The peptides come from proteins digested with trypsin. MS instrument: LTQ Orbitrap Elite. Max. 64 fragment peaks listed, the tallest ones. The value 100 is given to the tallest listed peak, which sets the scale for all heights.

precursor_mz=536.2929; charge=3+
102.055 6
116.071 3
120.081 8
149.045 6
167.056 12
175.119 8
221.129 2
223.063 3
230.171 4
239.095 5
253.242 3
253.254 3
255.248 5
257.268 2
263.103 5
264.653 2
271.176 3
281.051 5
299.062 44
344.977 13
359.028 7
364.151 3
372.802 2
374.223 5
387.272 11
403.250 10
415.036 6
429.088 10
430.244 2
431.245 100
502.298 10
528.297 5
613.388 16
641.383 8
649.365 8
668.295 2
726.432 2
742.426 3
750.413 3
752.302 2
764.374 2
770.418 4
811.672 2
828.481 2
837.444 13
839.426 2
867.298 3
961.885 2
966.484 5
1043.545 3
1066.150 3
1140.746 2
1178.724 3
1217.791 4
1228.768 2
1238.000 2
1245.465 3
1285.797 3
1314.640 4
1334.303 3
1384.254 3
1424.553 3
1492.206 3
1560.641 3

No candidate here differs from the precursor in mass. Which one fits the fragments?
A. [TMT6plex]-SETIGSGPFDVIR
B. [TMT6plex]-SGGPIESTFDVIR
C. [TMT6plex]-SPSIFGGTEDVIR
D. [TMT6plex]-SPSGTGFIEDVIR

Result: B, [TMT6plex]-SGGPIESTFDVIR. Matched b and y ions by option: 4 for A, 12 for B, 3 for C and 3 for D.

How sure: 99%
Peak labels:
  102.06 immonium E
  120.08 immonium F
  175.12 y1
  230.17 tag ion
  263.10 int FD
  271.18 y2-NH3
  364.15 int TFD
  374.22 b2
  387.27 y3
  403.25 a3
  431.25 b3
  502.30 y4
  528.30 b4
  613.39 a5
  641.38 b5
  649.37 y5
  742.43 a6
  750.41 y6
  770.42 b6
  837.44 y7
  966.48 y8